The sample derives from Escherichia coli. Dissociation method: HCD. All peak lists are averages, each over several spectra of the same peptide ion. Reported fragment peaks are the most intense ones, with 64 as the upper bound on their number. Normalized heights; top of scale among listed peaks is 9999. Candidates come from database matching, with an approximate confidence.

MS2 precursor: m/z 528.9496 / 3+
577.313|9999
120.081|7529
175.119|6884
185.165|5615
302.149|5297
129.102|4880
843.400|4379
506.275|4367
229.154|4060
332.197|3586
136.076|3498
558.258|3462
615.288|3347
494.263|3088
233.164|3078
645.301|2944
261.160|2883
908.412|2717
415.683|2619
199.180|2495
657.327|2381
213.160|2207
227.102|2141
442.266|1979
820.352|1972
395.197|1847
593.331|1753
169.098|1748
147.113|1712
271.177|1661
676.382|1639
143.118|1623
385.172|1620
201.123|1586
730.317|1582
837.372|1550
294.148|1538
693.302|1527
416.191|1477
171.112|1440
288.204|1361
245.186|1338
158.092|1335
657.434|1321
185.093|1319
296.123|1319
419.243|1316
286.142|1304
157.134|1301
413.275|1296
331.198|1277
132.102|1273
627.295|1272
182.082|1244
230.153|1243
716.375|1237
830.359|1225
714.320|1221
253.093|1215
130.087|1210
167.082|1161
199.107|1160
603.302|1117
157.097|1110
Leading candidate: FLAVPSEALVYTM(ox)K - 0.99
Modified residues: oxidation on M13; Monoisotopic mass: 1583.8269 Da; Explained intensity: 31%; Bond coverage: 7 of 13; Stretches of unproven order: F1-L2, V4-L9
Assignments: imm F at 120.08, y1-H2O at 129.10, b3 at 332.20, imm Y at 136.08, y4 at 558.26, y4-CH4SO at 494.26, a2 at 233.16, b2 at 261.16, y5 at 657.33, y3 at 395.20, y5-CH4SO at 593.33, y1 at 147.11, internal PSEA at 385.17, y2 at 294.15, y3-CH4SO at 331.20, y2-CH4SO at 230.15, y1-NH3 at 130.09